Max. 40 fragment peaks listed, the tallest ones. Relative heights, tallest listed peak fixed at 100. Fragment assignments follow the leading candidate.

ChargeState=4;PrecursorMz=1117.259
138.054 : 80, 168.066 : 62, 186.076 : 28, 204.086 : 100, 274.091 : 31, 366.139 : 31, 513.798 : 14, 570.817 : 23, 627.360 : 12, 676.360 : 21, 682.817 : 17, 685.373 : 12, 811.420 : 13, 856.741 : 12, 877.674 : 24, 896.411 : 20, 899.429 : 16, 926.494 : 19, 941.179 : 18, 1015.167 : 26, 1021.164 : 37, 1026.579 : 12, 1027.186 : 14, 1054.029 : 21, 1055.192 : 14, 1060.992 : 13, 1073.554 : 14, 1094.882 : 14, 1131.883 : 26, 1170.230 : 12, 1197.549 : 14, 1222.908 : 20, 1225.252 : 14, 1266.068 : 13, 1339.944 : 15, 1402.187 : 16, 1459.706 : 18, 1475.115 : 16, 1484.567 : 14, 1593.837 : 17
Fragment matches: no assignments
Peptide: no peptide assigned
Neutral mass: 4465.007 Da

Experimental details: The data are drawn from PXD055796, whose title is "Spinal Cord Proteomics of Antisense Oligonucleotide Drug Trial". organism=Homo sapiens. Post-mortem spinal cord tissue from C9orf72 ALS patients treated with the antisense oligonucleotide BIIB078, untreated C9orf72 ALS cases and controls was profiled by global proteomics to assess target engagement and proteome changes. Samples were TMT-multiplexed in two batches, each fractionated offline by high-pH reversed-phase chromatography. Sample details: run type: fraction series; material: spinal cord tissue; extract: high-pH reversed-phase peptide fraction; fraction: 60. The peptides result from digestion with trypsin. These are HCD spectra acquired on Orbitrap Astral.